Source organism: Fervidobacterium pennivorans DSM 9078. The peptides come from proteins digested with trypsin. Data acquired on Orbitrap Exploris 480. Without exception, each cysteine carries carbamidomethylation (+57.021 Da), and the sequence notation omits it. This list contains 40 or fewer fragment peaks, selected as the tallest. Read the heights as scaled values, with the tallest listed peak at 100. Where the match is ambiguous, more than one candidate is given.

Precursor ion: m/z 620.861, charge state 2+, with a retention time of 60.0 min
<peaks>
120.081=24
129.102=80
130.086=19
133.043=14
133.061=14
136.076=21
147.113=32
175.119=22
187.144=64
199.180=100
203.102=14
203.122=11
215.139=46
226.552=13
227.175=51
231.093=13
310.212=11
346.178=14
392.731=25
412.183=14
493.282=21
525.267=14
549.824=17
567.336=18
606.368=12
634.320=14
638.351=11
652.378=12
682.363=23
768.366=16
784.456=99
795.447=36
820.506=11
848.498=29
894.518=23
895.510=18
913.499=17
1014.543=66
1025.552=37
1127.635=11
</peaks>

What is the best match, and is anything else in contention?
ILTEPENALLK
Posterior probability: 0.99

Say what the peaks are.
y1-H2O at 129.102, y1-NH3 at 130.086, y1 at 147.113, a2 at 199.180, b2 at 227.175, b3-H2O at 310.212, y7²⁺ at 392.731, PENA internal at 412.183, PENAL internal at 525.267, PENALL internal at 638.351, y7 at 784.456, y8 at 913.499, y9 at 1014.543, y10 at 1127.635

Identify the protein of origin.
ATP-dependent protease ATPase subunit HslU (hslU, H9UA01), residues 367 to 377.

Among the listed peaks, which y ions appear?
y1, y7, y8, y9 and y10.

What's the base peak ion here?
It is a2 at m/z 199.180: the first 2 residues (IL), charge 1+, minus CO.